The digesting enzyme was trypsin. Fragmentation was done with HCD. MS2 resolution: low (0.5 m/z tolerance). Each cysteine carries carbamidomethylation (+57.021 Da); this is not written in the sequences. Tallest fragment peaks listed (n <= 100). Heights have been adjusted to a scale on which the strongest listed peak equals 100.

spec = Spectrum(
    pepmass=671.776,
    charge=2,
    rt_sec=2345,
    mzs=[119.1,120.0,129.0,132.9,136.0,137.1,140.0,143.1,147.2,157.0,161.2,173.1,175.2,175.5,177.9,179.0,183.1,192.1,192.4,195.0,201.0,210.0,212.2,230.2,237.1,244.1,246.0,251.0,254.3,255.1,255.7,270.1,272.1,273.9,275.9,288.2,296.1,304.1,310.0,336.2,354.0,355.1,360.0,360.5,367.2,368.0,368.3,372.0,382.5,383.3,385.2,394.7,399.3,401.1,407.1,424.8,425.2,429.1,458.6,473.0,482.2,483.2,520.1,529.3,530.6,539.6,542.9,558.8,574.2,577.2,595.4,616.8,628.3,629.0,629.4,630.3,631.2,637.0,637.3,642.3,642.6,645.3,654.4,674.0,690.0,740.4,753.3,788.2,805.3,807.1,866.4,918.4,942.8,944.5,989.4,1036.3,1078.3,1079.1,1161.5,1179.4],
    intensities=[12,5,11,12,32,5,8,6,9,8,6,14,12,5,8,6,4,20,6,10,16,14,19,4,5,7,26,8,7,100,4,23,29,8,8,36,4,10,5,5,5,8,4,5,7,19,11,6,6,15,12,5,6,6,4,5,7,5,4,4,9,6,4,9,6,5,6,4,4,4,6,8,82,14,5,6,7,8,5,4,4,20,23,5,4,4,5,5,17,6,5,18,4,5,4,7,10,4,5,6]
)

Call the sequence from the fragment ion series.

The precursor ion at m/z 671.776 carries charge 2+, so its neutral mass is 1341.537 Da.

y series, C-terminal end first, starting from the mass of water plus a proton (19.018):
y1 147.2: +128.2 = K/Q
y2 310.0: +162.8 = Y
y3 367.2: +57.2 = G
y4 482.2: +115.0 = D
y5 645.3: +163.1 = Y
y6 805.3: +160.0 = C(+57.02)
y7 918.4: +113.1 = L/I
y8 1078.3: +159.9 = C(+57.02)
y9 1179.4: +101.1 = T
Gap between the last y ion and the whole peptide (MH+): 163.1 = Y

With a calculated mass of 1341.537 Da, YTCICYDGYK is the matched peptide. The ladders do not distinguish L from I or K from Q.

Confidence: very strong
Matched peaks: y1-H2O 129.0 | y1 147.2 | a2 237.1 | y2 310.0 | y3 367.2 | b3-H2O 407.1 | b3 425.2 | y4 482.2 | b4-H2O 520.1 | y5-NH3 628.3 | y5 645.3 | y6 805.3 | y7 918.4 | y8 1078.3 | y9-H2O 1161.5 | y9 1179.4